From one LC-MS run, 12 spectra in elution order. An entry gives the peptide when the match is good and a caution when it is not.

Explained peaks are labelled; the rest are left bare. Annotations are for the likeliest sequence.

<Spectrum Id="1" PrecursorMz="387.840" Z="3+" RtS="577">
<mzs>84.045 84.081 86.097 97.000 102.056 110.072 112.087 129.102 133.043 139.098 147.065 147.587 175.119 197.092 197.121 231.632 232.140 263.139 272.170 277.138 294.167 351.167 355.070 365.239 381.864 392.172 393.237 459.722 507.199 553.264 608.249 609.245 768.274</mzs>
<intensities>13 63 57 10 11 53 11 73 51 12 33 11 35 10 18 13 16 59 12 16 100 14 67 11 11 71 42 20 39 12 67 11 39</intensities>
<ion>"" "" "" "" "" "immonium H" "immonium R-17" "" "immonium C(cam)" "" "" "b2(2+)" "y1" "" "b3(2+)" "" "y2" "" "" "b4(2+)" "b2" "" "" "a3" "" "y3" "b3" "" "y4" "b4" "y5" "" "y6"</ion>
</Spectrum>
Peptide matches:
* RHVC[Carbamidomethyl]TDC[Carbamidomethyl]GR selected as M+1 (confidence 0.99)
Theoretical neutral mass: 1159.4975 Da
Intensity explained: 55%
Cleavages seen: 7 of 8
From protein: Zinc finger protein 688 (ZNF688, P0C7X2)
Residues: 182-190
Protein's organism: Homo sapiens
Observed mass: 1160.498 Da (M+1 peak)

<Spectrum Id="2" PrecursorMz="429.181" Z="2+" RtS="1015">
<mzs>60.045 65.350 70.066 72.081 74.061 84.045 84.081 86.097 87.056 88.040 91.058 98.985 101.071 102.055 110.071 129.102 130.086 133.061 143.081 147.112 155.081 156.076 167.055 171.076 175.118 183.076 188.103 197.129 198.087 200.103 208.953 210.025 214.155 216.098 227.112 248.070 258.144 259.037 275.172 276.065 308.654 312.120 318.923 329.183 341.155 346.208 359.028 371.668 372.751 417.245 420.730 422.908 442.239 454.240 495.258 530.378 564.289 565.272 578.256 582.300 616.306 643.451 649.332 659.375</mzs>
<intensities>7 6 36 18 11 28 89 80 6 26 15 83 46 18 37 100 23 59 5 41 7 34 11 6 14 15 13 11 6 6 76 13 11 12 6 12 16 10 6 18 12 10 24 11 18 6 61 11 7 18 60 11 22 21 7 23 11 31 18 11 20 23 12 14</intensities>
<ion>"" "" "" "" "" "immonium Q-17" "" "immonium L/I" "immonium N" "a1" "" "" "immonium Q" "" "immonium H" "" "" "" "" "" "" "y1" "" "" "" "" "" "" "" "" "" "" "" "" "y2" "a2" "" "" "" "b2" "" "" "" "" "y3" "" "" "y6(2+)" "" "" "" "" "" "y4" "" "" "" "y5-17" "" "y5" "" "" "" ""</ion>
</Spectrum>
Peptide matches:
* DC[Carbamidomethyl]QLNAH (confidence 0.95)
Theoretical neutral mass: 856.3498 Da
Intensity explained: 26%
Cleavages seen: 6 of 6
From protein: Transcription intermediary factor 1-beta (TRIM28, Q13263)
Residues: 231-237
Protein's organism: Homo sapiens
Observed mass: 856.347 Da
Specificity: one end was not made by the enzyme

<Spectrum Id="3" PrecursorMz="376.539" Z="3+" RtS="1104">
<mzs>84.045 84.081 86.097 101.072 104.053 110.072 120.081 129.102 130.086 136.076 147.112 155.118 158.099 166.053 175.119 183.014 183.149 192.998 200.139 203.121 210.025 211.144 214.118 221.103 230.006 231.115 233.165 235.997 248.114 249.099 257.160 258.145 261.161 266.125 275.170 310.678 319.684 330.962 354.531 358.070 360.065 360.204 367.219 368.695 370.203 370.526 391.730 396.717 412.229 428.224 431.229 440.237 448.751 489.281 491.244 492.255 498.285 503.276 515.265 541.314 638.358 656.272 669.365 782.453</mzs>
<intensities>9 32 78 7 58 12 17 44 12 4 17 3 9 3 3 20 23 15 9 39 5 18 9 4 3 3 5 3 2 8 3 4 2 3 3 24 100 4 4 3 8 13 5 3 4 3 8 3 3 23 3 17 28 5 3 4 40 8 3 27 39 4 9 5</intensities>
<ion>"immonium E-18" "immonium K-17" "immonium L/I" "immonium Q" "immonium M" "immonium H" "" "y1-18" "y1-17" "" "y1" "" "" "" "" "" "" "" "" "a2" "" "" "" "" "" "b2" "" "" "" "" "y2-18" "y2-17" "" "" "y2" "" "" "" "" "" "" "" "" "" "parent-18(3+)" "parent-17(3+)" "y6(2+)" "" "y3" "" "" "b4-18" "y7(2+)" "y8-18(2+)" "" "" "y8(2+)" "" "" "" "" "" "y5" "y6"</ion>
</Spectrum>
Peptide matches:
* MVNLKEHQK selected as M+1 (confidence 0.99)
Theoretical neutral mass: 1125.5965 Da
Intensity explained: 50%
Cleavages seen: 7 of 8
From protein: Zinc finger protein 624 (ZNF624, Q9P2J8)
Residues: 624-632
Protein's organism: Homo sapiens
Observed mass: 1126.595 Da (M+1 peak)

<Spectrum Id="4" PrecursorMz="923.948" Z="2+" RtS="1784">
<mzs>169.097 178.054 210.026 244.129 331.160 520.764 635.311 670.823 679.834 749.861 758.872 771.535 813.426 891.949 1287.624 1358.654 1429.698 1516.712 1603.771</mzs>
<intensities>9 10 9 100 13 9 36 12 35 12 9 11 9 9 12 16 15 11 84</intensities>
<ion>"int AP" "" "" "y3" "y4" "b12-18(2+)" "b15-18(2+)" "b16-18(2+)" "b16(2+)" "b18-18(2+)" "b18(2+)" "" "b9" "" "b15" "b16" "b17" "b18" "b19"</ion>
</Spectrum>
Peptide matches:
* RSTAPSAAASASASAAASSPAG (confidence 0.90)
Theoretical neutral mass: 1845.8817 Da
Intensity explained: 91%
Cleavages seen: 6 of 21
From protein: Transcription intermediary factor 1-beta (TRIM28, Q13263)
Residues: 32-53
Protein's organism: Homo sapiens
Observed mass: 1845.881 Da
Specificity: one end was not made by the enzyme

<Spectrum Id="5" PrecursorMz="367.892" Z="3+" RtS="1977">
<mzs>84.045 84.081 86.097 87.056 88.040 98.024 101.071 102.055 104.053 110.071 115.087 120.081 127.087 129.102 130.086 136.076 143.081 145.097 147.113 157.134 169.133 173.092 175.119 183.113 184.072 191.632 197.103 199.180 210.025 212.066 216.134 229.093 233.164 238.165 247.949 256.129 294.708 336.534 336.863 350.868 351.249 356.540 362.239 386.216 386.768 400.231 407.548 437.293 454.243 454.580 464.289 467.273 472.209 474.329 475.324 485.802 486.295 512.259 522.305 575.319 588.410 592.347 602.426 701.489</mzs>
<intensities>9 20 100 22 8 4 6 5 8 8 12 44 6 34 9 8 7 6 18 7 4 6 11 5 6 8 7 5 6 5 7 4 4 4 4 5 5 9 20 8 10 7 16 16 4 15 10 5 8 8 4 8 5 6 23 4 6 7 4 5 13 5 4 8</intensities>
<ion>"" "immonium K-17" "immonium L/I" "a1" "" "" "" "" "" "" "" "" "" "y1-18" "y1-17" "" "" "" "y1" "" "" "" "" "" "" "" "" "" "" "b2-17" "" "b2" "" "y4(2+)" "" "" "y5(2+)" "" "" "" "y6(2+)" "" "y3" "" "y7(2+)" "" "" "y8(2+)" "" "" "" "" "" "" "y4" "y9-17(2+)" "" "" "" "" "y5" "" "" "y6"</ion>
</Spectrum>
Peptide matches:
* NNTALLLSKK (confidence 0.99)
Theoretical neutral mass: 1100.6554 Da
Intensity explained: 45%
Cleavages seen: 7 of 9
From protein: Transcription intermediary factor 1-beta (TRIM28, Q13263)
Residues: 357-366
Protein's organism: Homo sapiens
Observed mass: 1100.654 Da
Specificity: one end was not made by the enzyme

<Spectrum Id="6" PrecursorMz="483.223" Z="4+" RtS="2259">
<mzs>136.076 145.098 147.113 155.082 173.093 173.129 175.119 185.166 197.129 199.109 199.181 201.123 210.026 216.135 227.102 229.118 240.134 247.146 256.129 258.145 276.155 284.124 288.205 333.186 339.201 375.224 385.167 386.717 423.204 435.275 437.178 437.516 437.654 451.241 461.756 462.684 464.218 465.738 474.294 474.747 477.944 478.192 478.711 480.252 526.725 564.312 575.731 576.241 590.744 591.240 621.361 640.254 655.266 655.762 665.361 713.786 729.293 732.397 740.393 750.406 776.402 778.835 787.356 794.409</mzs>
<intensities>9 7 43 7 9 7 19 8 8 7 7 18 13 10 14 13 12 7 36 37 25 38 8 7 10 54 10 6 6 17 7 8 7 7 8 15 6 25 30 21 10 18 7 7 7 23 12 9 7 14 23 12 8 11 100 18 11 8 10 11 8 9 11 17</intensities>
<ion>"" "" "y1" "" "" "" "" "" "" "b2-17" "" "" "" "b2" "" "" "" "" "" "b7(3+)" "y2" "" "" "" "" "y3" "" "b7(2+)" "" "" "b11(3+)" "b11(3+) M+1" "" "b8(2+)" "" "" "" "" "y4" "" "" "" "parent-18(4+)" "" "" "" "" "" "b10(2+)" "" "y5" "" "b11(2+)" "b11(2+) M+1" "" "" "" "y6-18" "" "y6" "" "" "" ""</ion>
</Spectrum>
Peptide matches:
* SKKVEEAEPEEFVVEK + an iron(III) ion in place of three protons (+52.911 Da) (site open) (confidence 0.90)
From protein: Chromobox protein homolog 3 (CBX3, Q13185)
Residues: 19-34
Protein's organism: Homo sapiens
Observed mass: 1928.863 Da

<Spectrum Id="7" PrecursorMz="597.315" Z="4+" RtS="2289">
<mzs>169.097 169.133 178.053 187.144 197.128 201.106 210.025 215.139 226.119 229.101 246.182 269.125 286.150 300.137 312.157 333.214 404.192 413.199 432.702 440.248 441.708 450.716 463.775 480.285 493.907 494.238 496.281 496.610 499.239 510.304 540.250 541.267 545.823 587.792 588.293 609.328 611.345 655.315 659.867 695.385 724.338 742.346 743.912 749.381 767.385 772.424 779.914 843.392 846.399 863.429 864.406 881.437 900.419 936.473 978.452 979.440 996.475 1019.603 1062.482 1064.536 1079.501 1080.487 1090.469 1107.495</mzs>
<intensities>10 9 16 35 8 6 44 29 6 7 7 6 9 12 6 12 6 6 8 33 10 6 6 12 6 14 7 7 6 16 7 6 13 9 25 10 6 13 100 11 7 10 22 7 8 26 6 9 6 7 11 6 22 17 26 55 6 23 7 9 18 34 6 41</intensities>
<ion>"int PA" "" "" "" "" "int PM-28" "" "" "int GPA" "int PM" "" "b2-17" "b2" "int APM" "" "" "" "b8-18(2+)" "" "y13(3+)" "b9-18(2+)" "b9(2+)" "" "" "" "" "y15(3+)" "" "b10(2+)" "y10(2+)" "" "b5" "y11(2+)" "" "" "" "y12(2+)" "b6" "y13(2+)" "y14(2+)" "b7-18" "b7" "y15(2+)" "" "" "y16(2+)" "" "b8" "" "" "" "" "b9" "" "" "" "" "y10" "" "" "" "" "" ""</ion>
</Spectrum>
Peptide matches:
* ERPGTNSTGPAPMAPPRAPGPLSK (confidence 0.90)
Theoretical neutral mass: 2385.2223 Da
Intensity explained: 43%
Cleavages seen: 11 of 23
From protein: Transcription intermediary factor 1-beta (TRIM28, Q13263)
Residues: 411-434
Protein's organism: Homo sapiens
Observed mass: 2385.231 Da
Specificity: one end was not made by the enzyme

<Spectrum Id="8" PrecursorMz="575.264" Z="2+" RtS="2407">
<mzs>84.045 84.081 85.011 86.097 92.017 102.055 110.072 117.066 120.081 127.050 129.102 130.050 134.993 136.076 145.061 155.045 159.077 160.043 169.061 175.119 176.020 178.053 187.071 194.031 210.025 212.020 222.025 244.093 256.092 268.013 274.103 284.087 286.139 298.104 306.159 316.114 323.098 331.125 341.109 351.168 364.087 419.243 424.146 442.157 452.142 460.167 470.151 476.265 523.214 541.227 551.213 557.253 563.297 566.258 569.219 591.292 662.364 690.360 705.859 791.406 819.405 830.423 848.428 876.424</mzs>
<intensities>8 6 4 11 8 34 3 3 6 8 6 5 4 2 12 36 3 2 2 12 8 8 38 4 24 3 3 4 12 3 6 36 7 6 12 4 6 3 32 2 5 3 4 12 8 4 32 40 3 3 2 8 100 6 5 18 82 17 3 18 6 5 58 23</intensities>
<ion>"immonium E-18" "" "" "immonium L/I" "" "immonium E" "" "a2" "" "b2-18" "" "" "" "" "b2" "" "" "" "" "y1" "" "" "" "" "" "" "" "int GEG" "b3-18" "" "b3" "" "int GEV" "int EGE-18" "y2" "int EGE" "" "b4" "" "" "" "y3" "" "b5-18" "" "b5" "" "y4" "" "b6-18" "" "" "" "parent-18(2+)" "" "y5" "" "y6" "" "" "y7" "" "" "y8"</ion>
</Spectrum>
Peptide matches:
* SGEGEVS[Formyl]GLMR (confidence 0.80)
* something else (confidence 0.20)
Observed mass: 1148.513 Da

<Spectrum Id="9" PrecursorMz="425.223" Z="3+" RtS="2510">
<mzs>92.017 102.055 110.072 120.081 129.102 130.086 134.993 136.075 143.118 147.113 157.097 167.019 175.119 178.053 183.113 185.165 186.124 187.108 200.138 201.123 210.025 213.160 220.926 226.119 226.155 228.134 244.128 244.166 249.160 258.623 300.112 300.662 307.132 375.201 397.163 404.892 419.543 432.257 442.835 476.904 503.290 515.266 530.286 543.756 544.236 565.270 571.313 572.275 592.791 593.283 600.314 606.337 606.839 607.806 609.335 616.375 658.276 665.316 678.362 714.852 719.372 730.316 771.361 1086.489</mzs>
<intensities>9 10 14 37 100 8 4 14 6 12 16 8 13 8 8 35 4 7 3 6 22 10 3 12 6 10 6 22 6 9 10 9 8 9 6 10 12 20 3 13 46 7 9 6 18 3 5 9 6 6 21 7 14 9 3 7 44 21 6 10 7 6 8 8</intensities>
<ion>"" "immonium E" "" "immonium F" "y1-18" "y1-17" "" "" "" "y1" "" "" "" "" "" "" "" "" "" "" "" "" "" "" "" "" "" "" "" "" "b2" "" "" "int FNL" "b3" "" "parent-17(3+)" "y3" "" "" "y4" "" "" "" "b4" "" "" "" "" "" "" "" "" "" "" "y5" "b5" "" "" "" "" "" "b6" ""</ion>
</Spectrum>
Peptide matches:
* C[Pyro-carbamidomethyl]RPFNLAERK (confidence 0.75)
* something else (confidence 0.25)
Observed mass: 1272.647 Da

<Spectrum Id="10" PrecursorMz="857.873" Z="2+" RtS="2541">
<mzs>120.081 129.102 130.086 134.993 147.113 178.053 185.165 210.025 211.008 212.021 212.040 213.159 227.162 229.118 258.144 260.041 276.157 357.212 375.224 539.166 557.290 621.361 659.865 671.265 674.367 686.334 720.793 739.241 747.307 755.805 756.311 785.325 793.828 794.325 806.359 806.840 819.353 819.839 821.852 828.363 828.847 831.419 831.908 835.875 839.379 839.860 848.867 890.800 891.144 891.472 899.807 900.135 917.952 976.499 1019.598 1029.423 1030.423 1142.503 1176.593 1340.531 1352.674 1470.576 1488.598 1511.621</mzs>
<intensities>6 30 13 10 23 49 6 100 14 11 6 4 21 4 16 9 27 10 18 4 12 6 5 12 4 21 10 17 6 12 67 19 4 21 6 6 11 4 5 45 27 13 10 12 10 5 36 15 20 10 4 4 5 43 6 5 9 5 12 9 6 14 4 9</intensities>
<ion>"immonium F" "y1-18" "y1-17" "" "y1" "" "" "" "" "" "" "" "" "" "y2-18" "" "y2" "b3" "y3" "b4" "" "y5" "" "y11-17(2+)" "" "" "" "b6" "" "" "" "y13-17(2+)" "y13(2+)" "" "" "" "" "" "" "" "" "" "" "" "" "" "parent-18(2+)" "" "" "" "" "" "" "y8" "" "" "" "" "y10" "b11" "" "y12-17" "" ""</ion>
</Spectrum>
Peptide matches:
* KVEEAEPEEFVVEK and an iron(III) ion in place of three protons (+52.911 Da), position not fixed by the fragments (confidence 0.90)
From protein: Chromobox protein homolog 3 (CBX3, Q13185)
Residues: 21-34
Protein's organism: Homo sapiens
Observed mass: 1713.731 Da

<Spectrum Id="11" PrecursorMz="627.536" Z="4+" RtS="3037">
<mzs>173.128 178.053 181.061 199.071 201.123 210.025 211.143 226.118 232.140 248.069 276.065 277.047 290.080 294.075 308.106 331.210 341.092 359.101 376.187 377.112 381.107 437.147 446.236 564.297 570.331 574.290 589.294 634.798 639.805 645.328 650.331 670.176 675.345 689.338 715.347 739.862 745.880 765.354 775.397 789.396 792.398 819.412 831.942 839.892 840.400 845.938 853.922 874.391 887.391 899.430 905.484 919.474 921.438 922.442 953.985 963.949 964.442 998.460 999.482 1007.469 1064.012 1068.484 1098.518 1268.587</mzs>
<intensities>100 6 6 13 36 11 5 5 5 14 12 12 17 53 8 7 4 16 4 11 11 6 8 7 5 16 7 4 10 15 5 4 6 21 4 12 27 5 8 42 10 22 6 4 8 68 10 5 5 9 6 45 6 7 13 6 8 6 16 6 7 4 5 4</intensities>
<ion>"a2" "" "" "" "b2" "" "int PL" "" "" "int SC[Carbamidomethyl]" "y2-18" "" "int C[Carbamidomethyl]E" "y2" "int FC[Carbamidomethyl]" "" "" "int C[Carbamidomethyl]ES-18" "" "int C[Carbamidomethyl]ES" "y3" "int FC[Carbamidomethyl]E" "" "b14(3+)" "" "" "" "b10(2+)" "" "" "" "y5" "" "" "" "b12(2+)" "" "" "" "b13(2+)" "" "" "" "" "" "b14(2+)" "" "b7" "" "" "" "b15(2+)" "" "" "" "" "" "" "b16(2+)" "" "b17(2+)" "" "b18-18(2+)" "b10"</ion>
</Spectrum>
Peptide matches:
* TVYC[Carbamidomethyl]NVHKHEPLVLFC[Carbamidomethyl]ESC[Carbamidomethyl]D (confidence 0.99)
Theoretical neutral mass: 2506.1079 Da
Intensity explained: 60%
Cleavages seen: 10 of 19
From protein: Transcription intermediary factor 1-beta (TRIM28, Q13263)
Residues: 206-225
Protein's organism: Homo sapiens
Observed mass: 2506.115 Da
Specificity: one end was not made by the enzyme

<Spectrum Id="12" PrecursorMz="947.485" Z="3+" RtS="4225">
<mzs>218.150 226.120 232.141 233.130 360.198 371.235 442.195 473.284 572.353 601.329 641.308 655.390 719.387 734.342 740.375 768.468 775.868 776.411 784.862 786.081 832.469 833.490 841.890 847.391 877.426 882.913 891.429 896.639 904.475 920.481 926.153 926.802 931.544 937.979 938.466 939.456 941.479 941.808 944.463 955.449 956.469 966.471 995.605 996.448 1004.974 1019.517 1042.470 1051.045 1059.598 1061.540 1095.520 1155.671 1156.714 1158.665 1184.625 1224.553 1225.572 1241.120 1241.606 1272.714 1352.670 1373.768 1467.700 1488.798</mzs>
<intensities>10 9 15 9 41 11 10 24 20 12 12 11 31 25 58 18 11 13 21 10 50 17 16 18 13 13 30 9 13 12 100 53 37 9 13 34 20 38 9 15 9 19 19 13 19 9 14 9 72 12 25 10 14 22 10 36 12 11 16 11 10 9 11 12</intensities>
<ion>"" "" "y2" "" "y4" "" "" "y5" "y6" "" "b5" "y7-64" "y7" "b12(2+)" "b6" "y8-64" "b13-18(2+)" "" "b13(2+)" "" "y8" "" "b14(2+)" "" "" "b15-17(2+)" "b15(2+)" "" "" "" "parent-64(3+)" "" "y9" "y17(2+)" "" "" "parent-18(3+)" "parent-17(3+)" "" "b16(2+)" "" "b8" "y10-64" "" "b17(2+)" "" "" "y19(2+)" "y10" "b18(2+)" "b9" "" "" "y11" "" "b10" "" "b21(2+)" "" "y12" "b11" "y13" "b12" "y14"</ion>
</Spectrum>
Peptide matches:
* C[Pyro-carbamidomethyl]LLDRVPEEEKDTNVQVLM[Oxidation]VLGAGR (confidence 0.70)
* something else (confidence 0.30)
Observed mass: 2839.433 Da

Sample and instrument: This sample is of Homo sapiens origin. Sample conditions: strain: HEK293T; material: cells; genotype: FLAG-KAP1 overexpression. The protein sample was treated with trypsin for digestion. Spectra from Q Exactive, fragmentation method HCD.